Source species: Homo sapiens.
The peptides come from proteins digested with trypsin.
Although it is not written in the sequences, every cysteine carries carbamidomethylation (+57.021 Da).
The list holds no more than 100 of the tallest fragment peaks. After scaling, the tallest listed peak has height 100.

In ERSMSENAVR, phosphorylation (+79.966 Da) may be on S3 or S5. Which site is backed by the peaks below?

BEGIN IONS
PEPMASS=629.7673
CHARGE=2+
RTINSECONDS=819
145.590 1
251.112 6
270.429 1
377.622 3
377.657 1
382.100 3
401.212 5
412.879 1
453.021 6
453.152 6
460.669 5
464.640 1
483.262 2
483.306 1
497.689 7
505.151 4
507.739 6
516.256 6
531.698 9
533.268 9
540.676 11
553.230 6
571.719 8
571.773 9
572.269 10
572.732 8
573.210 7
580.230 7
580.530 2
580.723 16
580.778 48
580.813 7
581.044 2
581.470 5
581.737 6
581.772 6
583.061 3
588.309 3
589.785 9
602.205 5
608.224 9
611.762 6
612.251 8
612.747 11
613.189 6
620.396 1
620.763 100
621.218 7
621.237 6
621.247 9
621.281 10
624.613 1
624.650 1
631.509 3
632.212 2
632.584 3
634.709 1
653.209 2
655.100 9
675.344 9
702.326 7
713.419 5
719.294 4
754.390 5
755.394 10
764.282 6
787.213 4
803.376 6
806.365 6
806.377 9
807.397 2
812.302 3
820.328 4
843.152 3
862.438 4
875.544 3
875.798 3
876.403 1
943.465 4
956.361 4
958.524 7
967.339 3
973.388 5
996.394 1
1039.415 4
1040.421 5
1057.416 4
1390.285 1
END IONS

site: S3 | peptide: ERS[+79.9663]MSENAVR. Take b3 at 453.152, y6 at 675.344 and y7 at 806.377: this evidence fits S3 and not S5.

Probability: 99%
Fragment ions: 620.763 = precursor-H2O²⁺ | 580.778 = precursor-H3PO4²⁺ | 806.377 = y7 | 675.344 = y6 | 621.247 = precursor-NH3²⁺ | 453.152 = b3 | 516.256 = y9-H3PO4²⁺ | 973.388 = y8 | 956.361 = y8-NH3 | 588.309 = y5 | 967.339 = b8-H2O | 653.209 = b5-H2O